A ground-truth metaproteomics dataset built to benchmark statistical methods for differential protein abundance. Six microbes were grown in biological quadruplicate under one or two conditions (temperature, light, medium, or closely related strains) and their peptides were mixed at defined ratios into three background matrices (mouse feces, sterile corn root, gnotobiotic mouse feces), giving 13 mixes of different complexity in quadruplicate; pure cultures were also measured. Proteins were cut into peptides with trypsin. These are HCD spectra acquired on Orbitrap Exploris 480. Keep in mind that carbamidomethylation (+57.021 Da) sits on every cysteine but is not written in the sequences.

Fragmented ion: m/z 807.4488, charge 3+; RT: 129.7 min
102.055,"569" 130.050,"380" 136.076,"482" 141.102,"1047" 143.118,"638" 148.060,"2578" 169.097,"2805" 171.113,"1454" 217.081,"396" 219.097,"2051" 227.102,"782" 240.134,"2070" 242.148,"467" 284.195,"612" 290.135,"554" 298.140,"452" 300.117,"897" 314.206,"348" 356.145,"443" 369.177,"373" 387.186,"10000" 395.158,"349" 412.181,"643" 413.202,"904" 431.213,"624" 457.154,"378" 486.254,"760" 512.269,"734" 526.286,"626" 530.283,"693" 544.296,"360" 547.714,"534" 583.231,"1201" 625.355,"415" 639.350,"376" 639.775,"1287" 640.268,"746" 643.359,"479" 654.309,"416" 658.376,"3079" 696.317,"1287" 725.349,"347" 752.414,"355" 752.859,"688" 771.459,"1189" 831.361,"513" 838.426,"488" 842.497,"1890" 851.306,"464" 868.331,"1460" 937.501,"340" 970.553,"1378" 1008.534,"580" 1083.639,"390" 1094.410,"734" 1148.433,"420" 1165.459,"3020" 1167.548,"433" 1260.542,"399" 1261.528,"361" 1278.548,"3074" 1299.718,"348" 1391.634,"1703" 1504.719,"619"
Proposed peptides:
1. AVLPEELGQALSELQALPATLEK (confidence 0.99)
PTMs: none
Theoretical neutral mass: 2419.3210 Da
Explained intensity: 20%
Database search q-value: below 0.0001
Observed mass: 2419.325 Da
Peak annotations:
102.055,"569"[E immonium] 130.050,"380"[n/a] 136.076,"482"[n/a] 141.102,"1047"[n/a] 143.118,"638"[a2] 148.060,"2578"[n/a] 169.097,"2805"[n/a] 171.113,"1454"[b2] 217.081,"396"[n/a] 219.097,"2051"[n/a] 227.102,"782"[n/a] 240.134,"2070"[n/a] 242.148,"467"[n/a] 284.195,"612"[b3] 290.135,"554"[n/a] 298.140,"452"[n/a] 300.117,"897"[n/a] 314.206,"348"[n/a] 356.145,"443"[n/a] 369.177,"373"[n/a] 387.186,"10000"[n/a] 395.158,"349"[n/a] 412.181,"643"[n/a] 413.202,"904"[n/a] 431.213,"624"[n/a] 457.154,"378"[n/a] 486.254,"760"[n/a] 512.269,"734"[n/a] 526.286,"626"[n/a] 530.283,"693"[n/a] 544.296,"360"[y5-NH3] 547.714,"534"[n/a] 583.231,"1201"[n/a] 625.355,"415"[n/a] 639.350,"376"[n/a] 639.775,"1287"[n/a] 640.268,"746"[n/a] 643.359,"479"[n/a] 654.309,"416"[n/a] 658.376,"3079"[y6] 696.317,"1287"[n/a] 725.349,"347"[n/a] 752.414,"355"[b7] 752.859,"688"[n/a] 771.459,"1189"[y7] 831.361,"513"[n/a] 838.426,"488"[n/a] 842.497,"1890"[y8] 851.306,"464"[n/a] 868.331,"1460"[n/a] 937.501,"340"[b9] 970.553,"1378"[y9] 1008.534,"580"[b10] 1083.639,"390"[y10] 1094.410,"734"[n/a] 1148.433,"420"[n/a] 1165.459,"3020"[n/a] 1167.548,"433"[n/a] 1260.542,"399"[n/a] 1261.528,"361"[n/a] 1278.548,"3074"[n/a] 1299.718,"348"[y12] 1391.634,"1703"[n/a] 1504.719,"619"[n/a]
Likely also present: QGPEPDDEPEAILISETLVPAAE, 3+, precursor 807.40. Ions: y1 148.060, y2 219.097, y3 290.135, y4 387.186, b4 412.181, y5 486.254, b8 868.331, b11 1165.459, b12 1278.548, b13 1391.634, b14 1504.719